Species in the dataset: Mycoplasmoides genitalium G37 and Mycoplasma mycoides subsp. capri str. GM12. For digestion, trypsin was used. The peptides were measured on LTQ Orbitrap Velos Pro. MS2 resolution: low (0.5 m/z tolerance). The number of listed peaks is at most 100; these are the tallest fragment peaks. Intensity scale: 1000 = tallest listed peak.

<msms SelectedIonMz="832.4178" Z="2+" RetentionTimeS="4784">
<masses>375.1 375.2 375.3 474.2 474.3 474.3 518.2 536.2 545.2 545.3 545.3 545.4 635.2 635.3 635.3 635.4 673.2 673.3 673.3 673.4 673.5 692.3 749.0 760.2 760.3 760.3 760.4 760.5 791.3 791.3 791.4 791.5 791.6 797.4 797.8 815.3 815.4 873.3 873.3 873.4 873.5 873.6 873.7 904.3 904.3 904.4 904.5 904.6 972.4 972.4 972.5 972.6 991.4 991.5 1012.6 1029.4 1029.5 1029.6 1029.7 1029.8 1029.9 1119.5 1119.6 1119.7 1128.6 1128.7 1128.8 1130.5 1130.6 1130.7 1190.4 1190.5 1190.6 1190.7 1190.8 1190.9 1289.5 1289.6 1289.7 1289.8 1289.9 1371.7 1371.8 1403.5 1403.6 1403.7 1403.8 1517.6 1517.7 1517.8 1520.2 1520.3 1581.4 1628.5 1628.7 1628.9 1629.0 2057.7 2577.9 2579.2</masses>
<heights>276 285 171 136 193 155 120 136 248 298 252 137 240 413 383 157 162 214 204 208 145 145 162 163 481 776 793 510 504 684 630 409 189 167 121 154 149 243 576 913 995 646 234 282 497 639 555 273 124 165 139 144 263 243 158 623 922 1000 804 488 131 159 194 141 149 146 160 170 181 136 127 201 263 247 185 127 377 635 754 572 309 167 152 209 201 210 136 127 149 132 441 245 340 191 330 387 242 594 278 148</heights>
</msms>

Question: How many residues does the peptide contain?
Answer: The peptide has 16 residues.

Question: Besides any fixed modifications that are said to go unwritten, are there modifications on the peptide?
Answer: Negative.

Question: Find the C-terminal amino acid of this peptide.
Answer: That is lysine (K).

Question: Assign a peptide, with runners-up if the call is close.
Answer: DAYDAVGVISQAVNNK
ID confidence: high, 99%

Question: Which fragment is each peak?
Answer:
y3: 375.2
y4: 474.3
b5-H2O: 518.2
b5: 536.2
y5: 545.3
b6: 635.3
y6: 673.3
b7: 692.3
y7: 760.4
b8: 791.3
y8: 873.5
b9: 904.4
y9: 972.4
b10: 991.4
y10-NH3: 1012.6
y10: 1029.6
b11: 1119.6
y11: 1128.8
b12: 1190.6
b13: 1289.7
b14: 1403.7
b15: 1517.7

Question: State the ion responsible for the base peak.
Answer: Peak m/z 1029.6 -> y10: the last 10 residues (GVISQAVNNK), charge 1+.

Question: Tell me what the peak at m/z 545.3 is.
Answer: mz=545.3; ion=y5; description=the last 5 residues (AVNNK), charge 1+

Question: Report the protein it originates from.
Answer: Cell division protein FtsZ (ftsZ, A0AAE2EJT1, Mycoplasma mycoides), residues 270 to 285.